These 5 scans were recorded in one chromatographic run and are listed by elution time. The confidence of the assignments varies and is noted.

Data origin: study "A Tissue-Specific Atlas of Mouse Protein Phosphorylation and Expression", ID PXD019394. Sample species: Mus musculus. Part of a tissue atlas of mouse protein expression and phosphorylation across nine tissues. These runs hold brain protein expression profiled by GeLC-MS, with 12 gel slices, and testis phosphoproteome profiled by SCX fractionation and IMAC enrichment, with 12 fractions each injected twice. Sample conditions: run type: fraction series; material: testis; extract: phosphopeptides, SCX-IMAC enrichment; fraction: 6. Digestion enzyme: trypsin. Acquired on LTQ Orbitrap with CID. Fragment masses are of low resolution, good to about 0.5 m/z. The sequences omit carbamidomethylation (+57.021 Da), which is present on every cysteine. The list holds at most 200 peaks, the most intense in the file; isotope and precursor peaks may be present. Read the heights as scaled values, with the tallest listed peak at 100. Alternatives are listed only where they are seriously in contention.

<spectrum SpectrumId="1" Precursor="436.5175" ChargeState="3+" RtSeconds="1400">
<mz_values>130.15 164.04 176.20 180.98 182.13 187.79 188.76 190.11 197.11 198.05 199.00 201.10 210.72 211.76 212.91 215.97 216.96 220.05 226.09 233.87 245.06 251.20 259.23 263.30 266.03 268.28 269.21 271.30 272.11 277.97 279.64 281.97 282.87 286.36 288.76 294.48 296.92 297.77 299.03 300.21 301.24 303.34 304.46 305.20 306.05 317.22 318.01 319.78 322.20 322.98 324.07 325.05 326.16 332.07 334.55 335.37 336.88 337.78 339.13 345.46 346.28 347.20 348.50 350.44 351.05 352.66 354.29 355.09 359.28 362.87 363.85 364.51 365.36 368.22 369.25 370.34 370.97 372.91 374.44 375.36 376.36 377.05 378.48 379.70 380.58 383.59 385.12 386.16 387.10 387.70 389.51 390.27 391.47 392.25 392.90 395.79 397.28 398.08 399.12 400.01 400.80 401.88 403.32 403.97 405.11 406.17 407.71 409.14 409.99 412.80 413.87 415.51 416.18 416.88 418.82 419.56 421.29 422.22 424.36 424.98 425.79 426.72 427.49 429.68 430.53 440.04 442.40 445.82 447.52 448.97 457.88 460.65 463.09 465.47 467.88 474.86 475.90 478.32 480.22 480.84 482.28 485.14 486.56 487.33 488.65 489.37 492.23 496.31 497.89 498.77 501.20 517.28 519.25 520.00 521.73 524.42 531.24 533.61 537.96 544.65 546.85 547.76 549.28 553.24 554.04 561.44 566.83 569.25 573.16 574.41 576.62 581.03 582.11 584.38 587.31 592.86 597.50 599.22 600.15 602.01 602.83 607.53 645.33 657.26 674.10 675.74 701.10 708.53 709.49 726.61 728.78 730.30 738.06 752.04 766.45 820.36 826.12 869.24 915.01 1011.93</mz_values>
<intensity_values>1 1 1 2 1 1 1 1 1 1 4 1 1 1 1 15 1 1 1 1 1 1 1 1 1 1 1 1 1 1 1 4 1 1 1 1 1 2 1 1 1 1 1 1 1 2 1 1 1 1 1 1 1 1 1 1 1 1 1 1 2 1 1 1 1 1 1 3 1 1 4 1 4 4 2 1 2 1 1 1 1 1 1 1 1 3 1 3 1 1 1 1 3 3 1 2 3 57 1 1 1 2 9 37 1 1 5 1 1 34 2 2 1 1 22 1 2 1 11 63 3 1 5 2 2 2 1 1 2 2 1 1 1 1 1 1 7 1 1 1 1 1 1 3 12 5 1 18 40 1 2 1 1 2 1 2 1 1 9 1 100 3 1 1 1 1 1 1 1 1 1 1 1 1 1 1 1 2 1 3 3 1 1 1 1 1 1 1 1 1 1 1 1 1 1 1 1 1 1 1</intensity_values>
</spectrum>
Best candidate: SQTS[Phospho]PKGS[Phospho]LSR
Confidence in the match: uncertain
Competing matches: SQTS[Phospho]PKGSLS[Phospho]R (uncertain)
Observed mass: 1306.531 Da
What each peak is, taking the likeliest candidate: 546.85 y9++, 497.89 y9-H3PO4++, 403.97 precursor-H3PO4+++, 412.80 y7++, 496.31 y8++, 215.97 b2, 537.96 y9-H2O++, 407.71 y10+++, 199.00 b2-NH3, 363.85 y7-H3PO4++, 383.59 b7++, 386.16 b4-H3PO4, 487.33 y8-H2O++, 501.20 y5-H3PO4, 387.10 b4-H3PO4 M+1

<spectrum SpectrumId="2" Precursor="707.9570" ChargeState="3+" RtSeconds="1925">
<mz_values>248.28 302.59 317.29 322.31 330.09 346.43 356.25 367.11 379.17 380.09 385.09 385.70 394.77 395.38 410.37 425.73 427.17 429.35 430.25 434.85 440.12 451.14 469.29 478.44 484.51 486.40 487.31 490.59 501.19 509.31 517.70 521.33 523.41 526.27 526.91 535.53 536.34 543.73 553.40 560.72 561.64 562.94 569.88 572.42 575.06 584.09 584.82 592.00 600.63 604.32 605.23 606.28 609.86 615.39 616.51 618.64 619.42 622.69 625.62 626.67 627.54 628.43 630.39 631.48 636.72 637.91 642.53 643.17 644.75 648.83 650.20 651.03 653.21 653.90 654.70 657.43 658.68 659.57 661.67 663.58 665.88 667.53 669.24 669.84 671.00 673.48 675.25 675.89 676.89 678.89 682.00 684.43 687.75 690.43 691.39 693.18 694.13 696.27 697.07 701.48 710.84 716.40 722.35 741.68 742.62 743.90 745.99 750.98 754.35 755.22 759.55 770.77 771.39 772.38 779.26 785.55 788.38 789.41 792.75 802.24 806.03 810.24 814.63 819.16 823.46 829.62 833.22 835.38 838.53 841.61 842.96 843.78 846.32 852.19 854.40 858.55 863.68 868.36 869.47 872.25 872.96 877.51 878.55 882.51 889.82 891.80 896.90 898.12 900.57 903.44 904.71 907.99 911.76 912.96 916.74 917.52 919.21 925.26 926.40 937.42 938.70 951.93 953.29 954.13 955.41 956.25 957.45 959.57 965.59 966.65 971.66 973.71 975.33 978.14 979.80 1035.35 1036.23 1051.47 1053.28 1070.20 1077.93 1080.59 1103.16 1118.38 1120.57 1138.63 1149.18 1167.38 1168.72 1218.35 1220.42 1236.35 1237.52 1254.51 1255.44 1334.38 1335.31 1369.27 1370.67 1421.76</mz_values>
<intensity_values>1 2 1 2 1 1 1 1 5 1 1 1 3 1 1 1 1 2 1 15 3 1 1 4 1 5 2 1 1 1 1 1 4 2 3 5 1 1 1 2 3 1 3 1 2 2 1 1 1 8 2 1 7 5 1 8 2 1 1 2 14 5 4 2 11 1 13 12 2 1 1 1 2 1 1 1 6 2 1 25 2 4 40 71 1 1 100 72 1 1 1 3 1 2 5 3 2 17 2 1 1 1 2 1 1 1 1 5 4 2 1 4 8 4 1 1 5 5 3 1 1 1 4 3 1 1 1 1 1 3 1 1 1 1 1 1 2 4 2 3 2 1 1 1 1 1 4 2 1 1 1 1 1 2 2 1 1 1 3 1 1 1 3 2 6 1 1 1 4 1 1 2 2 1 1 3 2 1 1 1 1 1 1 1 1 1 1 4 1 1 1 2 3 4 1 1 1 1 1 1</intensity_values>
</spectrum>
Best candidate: SEIRESSPSNS[Phospho]PS[Phospho]PQGFR
Confidence in the match: uncertain
Competing matches: SEIRESS[Phospho]PSNS[Phospho]PSPQGFR (outside chance); SEIRESSPS[Phospho]NSPS[Phospho]PQGFR (outside chance); SEIRES[Phospho]SPSNS[Phospho]PSPQGFR (outside chance)
Observed mass: 2120.849 Da
What each peak is, taking the likeliest candidate: 675.25 precursor-H3PO4+++, 434.85 y7++ or b8-H2O++, 627.54 b12-H3PO4++, 604.32 y5, 771.39 y6, 615.39 b5, 486.40 b4, 379.17 y3, 896.90 y15++, 868.36 y7, 1254.51 b11, 684.43 b6-H2O, 569.88 y10-H3PO4++, 1035.35 y8, 1237.52 b11-NH3, 322.31 y2, 605.23 y5 M+1, 487.31 b4 M+1, 1036.23 y8 M+1, 1255.44 b11 M+1, 616.51 b5 M+1, 380.09 y3 M+1

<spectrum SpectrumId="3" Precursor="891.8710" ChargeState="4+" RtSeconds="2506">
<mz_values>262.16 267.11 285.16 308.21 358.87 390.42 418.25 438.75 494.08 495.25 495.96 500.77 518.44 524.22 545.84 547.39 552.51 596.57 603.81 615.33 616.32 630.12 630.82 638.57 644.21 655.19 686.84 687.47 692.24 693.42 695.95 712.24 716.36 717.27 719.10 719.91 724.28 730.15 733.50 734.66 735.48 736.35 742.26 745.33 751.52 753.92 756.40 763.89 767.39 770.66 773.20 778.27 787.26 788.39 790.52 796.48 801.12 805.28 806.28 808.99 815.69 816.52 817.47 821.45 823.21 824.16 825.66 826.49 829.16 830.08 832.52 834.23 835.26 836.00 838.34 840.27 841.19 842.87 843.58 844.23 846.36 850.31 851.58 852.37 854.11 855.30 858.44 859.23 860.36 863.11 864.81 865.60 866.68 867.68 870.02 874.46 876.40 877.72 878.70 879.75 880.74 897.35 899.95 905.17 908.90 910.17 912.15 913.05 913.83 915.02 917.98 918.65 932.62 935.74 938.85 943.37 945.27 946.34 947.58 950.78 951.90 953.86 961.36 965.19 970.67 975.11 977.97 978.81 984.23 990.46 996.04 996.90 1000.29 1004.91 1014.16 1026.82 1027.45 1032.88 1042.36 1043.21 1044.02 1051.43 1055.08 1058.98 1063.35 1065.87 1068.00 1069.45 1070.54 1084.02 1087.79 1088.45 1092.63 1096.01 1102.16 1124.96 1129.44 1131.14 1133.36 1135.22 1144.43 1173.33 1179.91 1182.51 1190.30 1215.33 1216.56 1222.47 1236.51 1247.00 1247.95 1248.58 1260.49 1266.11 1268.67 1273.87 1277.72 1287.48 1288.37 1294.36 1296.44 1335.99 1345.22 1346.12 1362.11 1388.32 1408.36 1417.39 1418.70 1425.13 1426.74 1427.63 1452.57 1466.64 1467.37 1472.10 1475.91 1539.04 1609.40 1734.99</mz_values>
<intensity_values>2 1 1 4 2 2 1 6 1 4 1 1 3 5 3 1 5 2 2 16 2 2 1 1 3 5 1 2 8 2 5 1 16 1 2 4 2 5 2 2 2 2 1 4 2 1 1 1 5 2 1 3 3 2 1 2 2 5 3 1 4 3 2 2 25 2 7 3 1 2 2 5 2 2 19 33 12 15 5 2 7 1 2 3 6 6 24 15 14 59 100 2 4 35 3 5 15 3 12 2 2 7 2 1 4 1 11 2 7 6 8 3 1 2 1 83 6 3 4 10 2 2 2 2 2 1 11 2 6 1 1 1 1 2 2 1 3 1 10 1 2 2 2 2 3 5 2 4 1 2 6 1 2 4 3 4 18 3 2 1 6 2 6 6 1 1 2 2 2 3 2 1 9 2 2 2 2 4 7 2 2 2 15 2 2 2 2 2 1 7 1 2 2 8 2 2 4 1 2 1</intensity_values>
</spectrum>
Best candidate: EIKEDGDQDASDS[Phospho]PNGSTS[Phospho]PPASQSNEQGSTLR
Confidence in the match: outside chance
Competing matches: EIKEDGDQDAS[Phospho]DSPNGSTS[Phospho]PPASQSNEQGSTLR (outside chance); EIKEDGDQDASDS[Phospho]PNGST[Phospho]SPPASQSNEQGSTLR (outside chance); EIKEDGDQDAS[Phospho]DSPNGST[Phospho]SPPASQSNEQGSTLR (outside chance)
Observed mass: 3563.455 Da
What each peak is, taking the likeliest candidate: 864.81 b17-H3PO4++ or y17-H3PO4++, 867.68 precursor-H3PO4++++, 615.33 b5, 950.78 y19-H3PO4++, 1260.49 y12-NH3, 1466.64 y28-H2O++, 897.35 b8-H2O, 1144.43 b21++, 1287.48 b24++, 1131.14 b22-H3PO4++, 787.26 b7, 1277.72 y12, 616.32 b5 M+1

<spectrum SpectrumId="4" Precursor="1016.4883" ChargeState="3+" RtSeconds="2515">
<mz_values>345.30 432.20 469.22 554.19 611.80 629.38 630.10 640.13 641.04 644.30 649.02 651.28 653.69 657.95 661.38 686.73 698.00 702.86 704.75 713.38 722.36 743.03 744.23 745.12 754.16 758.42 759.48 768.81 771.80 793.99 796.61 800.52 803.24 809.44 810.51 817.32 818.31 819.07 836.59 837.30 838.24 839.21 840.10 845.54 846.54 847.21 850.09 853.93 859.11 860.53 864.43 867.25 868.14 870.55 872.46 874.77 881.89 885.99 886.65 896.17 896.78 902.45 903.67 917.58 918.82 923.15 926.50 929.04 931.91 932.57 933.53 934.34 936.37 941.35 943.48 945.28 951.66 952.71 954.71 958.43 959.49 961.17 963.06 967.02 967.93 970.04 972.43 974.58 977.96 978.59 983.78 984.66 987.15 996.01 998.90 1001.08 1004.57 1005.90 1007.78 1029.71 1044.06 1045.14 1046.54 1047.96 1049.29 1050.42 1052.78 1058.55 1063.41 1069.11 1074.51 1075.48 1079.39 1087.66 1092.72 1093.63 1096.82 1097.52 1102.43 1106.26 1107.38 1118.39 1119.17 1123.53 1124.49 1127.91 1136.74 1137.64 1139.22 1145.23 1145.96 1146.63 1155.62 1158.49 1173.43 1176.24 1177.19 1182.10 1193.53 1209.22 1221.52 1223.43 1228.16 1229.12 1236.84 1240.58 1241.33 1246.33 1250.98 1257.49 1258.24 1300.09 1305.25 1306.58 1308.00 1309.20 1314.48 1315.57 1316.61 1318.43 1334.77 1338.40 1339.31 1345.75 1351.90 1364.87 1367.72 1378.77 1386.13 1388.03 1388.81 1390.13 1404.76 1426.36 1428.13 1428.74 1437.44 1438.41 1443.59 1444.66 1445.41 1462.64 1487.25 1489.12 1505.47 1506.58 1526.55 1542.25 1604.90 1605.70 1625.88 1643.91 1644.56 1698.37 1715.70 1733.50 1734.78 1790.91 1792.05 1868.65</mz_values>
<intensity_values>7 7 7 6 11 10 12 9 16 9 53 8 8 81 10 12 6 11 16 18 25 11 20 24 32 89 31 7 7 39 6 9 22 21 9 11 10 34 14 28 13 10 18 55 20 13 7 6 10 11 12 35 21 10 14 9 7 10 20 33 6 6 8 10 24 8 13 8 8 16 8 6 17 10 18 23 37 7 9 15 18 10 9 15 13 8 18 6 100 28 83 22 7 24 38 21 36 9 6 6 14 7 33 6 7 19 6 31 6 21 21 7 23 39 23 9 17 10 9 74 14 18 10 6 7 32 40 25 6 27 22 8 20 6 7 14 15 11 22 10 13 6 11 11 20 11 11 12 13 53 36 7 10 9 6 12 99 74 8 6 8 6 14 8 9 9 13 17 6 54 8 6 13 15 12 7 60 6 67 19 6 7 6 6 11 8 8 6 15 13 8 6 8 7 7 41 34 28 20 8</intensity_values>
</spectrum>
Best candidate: S[Phospho]PGSNSKVPEIEVTVEGPNNSSPQTSAVR
Confidence in the match: uncertain
Competing matches: SPGS[Phospho]NSKVPEIEVTVEGPNNSSPQTSAVR (outside chance); SPGSNS[Phospho]KVPEIEVTVEGPNNSSPQTSAVR (outside chance)
Observed mass: 3046.443 Da
What each peak is, taking the likeliest candidate: 1314.48 y13, 758.42 y7, 983.78 precursor-H3PO4+++, 657.95 y13++, 1315.57 y13 M+1, 1106.26 y21++, 1443.59 y14, 1437.44 b28++, 845.54 y8, 1388.03 b28-H3PO4++ or b27++, 1257.49 y12, 793.99 b15-H2O++, 867.25 b16++, 896.17 b17++, 1046.54 y10, 754.16 b15-H3PO4++, 759.48 y7 M+1, 1058.55 b20++, 837.30 b8, 1145.23 b23-H3PO4++ or b22++, 722.36 y14++, 846.54 y8 M+1, 1155.62 y22++, 1444.66 y14 M+1, 936.37 y18++, 932.57 y9, 838.24 b8 M+1, 1505.47 b14, 702.86 b13++, 1209.22 b24-H3PO4++, 629.38 y12++, 661.38 y6, 1306.58 b13-H3PO4, 640.13 b7-H3PO4, 933.53 y9 M+1, 345.30 y3, 432.20 y4, 1715.70 b16-H2O, 771.80 y15++, 1052.78 b21-H3PO4++, 1338.40 b27-H3PO4++, 1158.49 b11-H2O, 1063.41 b10

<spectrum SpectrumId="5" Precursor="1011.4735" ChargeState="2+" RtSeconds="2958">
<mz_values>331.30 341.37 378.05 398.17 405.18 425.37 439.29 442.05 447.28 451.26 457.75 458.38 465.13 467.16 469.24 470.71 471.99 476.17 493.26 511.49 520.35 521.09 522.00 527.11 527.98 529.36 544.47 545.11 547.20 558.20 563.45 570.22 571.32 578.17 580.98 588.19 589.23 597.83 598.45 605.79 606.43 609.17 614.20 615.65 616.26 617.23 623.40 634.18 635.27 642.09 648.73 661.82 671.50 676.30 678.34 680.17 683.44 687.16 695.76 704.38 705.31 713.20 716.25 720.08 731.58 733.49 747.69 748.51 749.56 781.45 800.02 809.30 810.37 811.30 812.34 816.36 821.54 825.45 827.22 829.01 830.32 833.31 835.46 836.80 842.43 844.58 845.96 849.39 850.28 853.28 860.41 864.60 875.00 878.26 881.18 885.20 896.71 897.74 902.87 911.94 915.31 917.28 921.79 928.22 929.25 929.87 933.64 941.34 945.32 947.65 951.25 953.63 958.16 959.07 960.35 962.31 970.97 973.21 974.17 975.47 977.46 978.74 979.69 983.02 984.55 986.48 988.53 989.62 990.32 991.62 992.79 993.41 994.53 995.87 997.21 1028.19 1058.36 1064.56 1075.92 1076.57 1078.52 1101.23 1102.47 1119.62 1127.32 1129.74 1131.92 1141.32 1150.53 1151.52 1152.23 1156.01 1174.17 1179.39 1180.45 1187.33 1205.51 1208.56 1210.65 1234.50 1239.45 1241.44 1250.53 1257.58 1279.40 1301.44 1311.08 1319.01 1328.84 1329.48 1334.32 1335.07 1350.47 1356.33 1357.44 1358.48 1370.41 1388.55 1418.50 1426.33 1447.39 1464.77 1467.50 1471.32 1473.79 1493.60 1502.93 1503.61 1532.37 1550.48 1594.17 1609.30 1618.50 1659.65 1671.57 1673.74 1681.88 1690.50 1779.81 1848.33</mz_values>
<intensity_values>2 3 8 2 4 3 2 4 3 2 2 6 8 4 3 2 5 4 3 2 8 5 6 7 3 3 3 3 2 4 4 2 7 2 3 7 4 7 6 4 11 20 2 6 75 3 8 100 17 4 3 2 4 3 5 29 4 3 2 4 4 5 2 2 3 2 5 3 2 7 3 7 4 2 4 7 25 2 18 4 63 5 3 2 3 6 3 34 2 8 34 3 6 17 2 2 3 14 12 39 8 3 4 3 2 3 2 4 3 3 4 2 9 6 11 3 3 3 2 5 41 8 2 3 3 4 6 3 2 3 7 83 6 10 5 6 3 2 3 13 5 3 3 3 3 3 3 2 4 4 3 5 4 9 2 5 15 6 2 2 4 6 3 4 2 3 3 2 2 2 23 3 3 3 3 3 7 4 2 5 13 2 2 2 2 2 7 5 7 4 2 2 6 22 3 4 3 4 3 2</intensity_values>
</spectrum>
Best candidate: NFTSLALDDS[Phospho]YVERRR
Confidence in the match: probable
Monoisotopic mass: 2020.9368 Da
Observed mass: 2020.932 Da
What each peak is: 634.18 b6, 616.26 y4, 830.32 y13++, 977.46 b9, 860.41 y6-H2O, 821.54 y13-H2O++, 1659.65 y13, 878.26 y6, 635.27 b6 M+1, 960.35 b9-NH3, 915.31 b15-H2O++, 469.24 y3-H2O, 1127.32 b10-NH3